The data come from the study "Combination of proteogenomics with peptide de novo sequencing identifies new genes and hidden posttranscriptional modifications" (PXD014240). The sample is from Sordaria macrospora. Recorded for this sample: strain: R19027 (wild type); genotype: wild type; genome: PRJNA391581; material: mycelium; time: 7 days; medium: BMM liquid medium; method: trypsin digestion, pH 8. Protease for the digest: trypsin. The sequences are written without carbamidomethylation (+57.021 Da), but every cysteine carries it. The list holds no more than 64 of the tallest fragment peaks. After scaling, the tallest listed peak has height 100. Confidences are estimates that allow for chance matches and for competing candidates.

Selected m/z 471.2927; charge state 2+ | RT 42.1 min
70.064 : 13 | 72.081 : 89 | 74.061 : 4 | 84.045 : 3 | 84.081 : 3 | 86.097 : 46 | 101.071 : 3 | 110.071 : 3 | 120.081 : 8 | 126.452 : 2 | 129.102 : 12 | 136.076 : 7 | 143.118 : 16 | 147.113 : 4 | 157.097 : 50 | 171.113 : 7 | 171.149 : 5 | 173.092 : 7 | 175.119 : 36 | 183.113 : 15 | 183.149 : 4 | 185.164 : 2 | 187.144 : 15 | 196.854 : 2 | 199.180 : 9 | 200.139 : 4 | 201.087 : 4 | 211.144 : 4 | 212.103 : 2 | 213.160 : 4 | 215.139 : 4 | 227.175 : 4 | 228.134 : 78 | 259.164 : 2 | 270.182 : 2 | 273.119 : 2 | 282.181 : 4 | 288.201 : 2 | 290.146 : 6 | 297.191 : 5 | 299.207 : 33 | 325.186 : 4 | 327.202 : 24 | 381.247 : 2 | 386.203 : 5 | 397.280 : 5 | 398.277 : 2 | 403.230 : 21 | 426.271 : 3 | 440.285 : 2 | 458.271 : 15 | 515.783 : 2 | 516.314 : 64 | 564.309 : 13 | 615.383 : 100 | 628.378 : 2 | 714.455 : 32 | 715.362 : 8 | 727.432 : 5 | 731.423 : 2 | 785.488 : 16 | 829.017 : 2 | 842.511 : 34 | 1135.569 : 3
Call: VGAVVILDR - very strong
Chemical formula: C42H76N12O12
Share of listed intensity explained: 79%
Cleavages seen: 8 of 8
Protein's organism: Sordaria macrospora
Measured neutral mass: 940.571 Da
Order not shown by the fragments: none
Ions assigned: 72.081 -> imm V; 86.097 -> imm L/I; 129.102 -> a2; 143.118 -> int. AV-CO; 157.097 -> b2; 171.113 -> int. AV; 175.119 -> y1; 185.164 -> int. VI-CO; 199.180 -> int. IL-CO; 200.139 -> a3; 213.160 -> int. VI; 227.175 -> int. IL; 228.134 -> b3; 270.182 -> int. AVV; 273.119 -> y2-NH3; 290.146 -> y2; 299.207 -> a4; 327.202 -> b4; 386.203 -> y3-NH3; 398.277 -> a5; 403.230 -> y3; 426.271 -> b5; 516.314 -> y4; 615.383 -> y5; 714.455 -> y6; 785.488 -> y7; 842.511 -> y8